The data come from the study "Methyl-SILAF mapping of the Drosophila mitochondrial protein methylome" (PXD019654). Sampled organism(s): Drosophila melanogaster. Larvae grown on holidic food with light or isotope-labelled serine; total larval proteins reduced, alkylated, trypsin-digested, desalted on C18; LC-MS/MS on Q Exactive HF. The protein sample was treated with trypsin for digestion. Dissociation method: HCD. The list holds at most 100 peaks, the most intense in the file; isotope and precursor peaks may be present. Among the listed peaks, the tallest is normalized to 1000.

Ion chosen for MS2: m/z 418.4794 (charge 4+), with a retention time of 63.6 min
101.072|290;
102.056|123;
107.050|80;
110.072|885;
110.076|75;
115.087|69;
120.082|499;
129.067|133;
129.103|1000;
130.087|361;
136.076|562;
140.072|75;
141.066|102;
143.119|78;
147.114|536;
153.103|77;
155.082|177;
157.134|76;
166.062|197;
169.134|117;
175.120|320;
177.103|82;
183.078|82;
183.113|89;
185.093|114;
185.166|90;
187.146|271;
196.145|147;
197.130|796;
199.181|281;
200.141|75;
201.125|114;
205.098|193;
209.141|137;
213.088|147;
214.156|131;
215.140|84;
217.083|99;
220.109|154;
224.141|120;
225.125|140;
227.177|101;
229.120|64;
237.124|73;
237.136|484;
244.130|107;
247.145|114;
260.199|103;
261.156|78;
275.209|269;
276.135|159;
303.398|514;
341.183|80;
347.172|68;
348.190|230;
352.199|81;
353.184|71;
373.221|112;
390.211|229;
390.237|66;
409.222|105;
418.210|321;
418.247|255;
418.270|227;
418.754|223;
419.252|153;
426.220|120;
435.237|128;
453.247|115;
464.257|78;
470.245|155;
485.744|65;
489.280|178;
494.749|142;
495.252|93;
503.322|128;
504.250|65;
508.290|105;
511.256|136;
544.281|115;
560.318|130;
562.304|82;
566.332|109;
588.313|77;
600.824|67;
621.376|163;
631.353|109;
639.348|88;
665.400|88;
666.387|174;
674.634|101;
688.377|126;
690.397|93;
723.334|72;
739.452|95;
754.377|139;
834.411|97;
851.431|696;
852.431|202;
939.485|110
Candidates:
- QLQTIVHPDKYSNK 99%
Calculated monoisotopic mass: 1669.8788 Da; Error: +5.8 ppm; Matched intensity: 40%; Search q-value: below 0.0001; From protein: Heat shock protein cognate 20 (Hsc20, A8JNT7); Organism: Drosophila melanogaster; Observed mass: 1669.888 Da; Stretches of unproven order: Q1-T4
Ion assignments: 147.114 y1, 261.156 y2, 348.190 y3, 511.256 y4, 639.348 y5, 754.377 y6, 851.431 y7, 426.220 y7 2+, 494.749 y8 2+, 544.281 y9 2+, 600.824 y10 2+, 129.103 y1-H2O, 130.087 y1-NH3, 244.130 y2-NH3, 834.411 y7-NH3, 485.744 y8-H2O 2+, 224.141 b2-H2O, 225.125 b2-NH3, 352.199 b3-H2O, 353.184 b3-NH3, 453.247 b4-H2O, 566.332 b5-H2O, 665.400 b6-H2O, 666.387 b6-NH3, 101.072 a1, 214.156 a2, 341.183 PDK internal, 504.250 PDKY internal, 110.072 imm H, 136.076 imm Y, 495.252 y8 2+ M+1, 852.431 y7 M+1